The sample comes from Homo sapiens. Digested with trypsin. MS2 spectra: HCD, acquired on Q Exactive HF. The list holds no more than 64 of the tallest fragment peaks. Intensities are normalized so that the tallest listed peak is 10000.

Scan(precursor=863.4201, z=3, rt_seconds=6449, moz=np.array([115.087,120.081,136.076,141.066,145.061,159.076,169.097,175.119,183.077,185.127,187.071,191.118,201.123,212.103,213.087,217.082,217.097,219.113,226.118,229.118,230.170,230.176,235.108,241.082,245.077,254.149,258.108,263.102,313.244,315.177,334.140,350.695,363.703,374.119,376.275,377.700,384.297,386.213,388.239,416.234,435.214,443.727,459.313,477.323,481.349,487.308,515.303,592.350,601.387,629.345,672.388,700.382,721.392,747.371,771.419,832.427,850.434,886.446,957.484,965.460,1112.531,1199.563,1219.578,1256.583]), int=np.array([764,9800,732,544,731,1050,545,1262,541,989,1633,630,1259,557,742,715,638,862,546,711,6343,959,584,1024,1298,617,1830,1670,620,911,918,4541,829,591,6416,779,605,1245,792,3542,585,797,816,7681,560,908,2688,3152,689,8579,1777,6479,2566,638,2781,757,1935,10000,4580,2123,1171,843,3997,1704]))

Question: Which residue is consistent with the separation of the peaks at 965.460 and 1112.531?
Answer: The residue matching the gap of 147.071 is phenylalanine (F), residue mass 147.068.

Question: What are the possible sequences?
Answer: (tmt)-GEVNAADAFDIGSFDEEDTK(tmt) (very strong, 99%)

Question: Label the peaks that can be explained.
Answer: 376.275 y_1 +K(tmt), 477.323 y_2 +T, 592.350 y_3 +D, 721.392 y_4 +E, 850.434 y_5 +E, 965.460 y_6 +D, 1112.531 y_7 +F, 1199.563 y_8 +S, 1256.583 y_9 +G, 416.234 b_2 +(tmt)-GE, 515.303 b_3 +V, 629.345 b_4 +N, 700.382 b_5 +A, 771.419 b_6 +A, 886.446 b_7 +D, 957.484 b_8 +A, 1219.578 b_10 +FD, 459.313 y_2-H2O, 832.427 y_5-H2O, 388.239 a_2, 487.308 a_3, 672.388 a_5, 145.061 internal GS, 159.076 internal AD-CO, 187.071 internal AD, 191.118 internal AF-CO, 201.123 internal EV-CO, 217.082 internal DT, 217.097 internal SF-H2O, 219.113 internal AF, 229.118 internal EV, 235.108 internal SF, 245.077 internal DE, 258.108 internal AAD, 263.102 internal FD, 334.140 internal DAF, 374.119 internal DEE, 120.081 F immonium, 230.170 tag ion

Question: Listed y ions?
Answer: y1, y2, y3, y4, y5, y6, y7, y8 and y9.

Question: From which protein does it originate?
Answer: Beta-adrenergic receptor kinase 1 (GRK2, P25098), residues 475 to 494 (other genes whose proteins hold it: 1).

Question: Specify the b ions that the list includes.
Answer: b2, b3, b4, b5, b6, b7, b8 and b10.

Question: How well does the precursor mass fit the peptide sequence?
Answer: Since the calculated m/z is 863.4183, the error works out to +2.1 ppm.